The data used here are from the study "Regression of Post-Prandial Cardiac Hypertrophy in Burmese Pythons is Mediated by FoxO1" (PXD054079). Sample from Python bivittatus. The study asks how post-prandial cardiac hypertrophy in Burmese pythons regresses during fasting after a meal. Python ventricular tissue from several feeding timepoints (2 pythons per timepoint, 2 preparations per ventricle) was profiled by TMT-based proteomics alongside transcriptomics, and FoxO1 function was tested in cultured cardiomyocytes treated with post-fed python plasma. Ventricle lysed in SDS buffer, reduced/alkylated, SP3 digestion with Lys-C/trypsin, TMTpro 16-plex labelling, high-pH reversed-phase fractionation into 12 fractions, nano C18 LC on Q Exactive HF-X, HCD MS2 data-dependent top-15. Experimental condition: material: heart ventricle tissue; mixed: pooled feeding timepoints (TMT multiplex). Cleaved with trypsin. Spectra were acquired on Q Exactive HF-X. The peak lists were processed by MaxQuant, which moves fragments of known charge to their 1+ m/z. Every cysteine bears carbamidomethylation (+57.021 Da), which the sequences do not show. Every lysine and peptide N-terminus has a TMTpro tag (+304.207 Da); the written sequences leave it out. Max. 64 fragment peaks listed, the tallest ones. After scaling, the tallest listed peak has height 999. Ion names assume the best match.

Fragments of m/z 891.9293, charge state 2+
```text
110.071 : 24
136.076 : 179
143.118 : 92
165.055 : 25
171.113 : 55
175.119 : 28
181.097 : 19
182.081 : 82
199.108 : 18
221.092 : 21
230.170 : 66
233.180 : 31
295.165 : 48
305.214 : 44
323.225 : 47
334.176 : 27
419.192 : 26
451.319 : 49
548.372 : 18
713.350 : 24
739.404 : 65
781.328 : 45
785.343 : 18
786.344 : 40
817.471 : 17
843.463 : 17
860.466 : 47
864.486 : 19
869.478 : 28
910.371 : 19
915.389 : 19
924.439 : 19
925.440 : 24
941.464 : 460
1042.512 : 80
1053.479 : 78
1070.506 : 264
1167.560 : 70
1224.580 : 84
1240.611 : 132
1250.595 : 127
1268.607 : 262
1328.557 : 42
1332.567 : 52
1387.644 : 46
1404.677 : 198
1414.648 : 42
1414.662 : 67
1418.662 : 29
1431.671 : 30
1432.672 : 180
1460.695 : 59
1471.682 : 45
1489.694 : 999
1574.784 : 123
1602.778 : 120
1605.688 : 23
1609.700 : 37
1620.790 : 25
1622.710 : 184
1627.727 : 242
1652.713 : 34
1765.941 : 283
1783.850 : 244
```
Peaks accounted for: imm(Y) (136.076); y1+ (182.081); y2+ (295.165); whole tag (305.214); y3-H2O+ (334.176); int PTYG (419.192); y6+ (713.350); b3+ (739.404); b5-NH3+ (924.439); b5+ (941.464); a6+ (1042.512); b6-NH3+ (1053.479); b6+ (1070.506); b7+ (1167.560); a8+ (1240.611); b8-H2O+ (1250.595); b8+ (1268.607); b9-NH3+ (1414.648); b9+ (1431.671)
Match: YRDSDEPTYGIY, 0.99
PTMs: only the fixed ones | Intensity explained: 35% | Bond coverage: 8 of 11 | Protein: Large ribosomal subunit protein mL38 (MRPL38, A0A9F2R6D7) | Neutral mass: 1781.844 Da | Stretches of unproven order: Y1-D3, S4-D5